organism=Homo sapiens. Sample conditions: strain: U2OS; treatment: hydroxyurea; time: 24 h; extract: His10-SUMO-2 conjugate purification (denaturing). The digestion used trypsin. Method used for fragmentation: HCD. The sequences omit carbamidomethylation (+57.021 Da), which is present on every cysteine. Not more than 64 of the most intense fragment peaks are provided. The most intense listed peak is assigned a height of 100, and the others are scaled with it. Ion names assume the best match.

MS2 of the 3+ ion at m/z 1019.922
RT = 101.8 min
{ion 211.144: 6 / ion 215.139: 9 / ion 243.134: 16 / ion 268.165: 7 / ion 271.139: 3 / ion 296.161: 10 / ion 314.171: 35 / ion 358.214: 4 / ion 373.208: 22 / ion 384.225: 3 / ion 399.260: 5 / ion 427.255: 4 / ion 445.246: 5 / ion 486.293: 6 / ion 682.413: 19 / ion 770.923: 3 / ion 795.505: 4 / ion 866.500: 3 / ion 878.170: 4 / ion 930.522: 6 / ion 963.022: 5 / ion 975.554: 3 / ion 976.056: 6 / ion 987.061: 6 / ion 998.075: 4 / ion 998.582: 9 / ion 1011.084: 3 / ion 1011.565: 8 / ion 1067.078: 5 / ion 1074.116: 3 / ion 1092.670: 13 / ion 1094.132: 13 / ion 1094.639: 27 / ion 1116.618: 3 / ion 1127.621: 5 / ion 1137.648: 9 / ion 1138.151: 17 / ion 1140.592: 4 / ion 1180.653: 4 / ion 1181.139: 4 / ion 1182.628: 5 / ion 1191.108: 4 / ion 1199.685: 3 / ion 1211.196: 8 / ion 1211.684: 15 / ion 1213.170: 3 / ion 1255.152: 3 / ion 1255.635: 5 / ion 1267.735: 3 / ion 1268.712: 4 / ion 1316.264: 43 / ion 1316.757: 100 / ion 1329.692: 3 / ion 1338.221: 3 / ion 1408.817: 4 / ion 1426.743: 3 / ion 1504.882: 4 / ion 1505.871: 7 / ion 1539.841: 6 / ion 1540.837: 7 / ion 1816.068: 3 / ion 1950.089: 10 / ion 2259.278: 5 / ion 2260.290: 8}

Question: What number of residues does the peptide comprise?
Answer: It contains 29 residues.

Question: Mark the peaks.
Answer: 373.208 = y3, 486.293 = y4, 682.413 = y6, 795.505 = y7, 1092.670 = y10, 1504.882 = y14, 1094.132 = y21(2+), 1137.648 = y22(2+), 1267.735 = y24(2+), 1316.264 = y25(2+), 243.134 = b2, 314.171 = b3, 427.255 = b4, 296.161 = b3-18, 1067.078 = b21-17(2+), 215.139 = a2, 399.260 = a4, 211.144 = LP internal, 268.165 = VPA internal, 358.214 = PLF internal, 445.246 = PLFS internal, 1094.639 = y21(2+) iso1, 1138.151 = y22(2+) iso1, 1316.757 = y25(2+) iso1

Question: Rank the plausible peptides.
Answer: ELALPLFSPATASRVPAMLPSLLPVLPEK
Posterior probability: 99%
Other candidates: -

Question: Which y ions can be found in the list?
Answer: y3, y4, y6, y7, y10, y14, y21, y22, y24 and y25.

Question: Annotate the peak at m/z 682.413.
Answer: The ion y6 accounts for m/z 682.413: the last 6 residues (PVLPEK), charge 1+.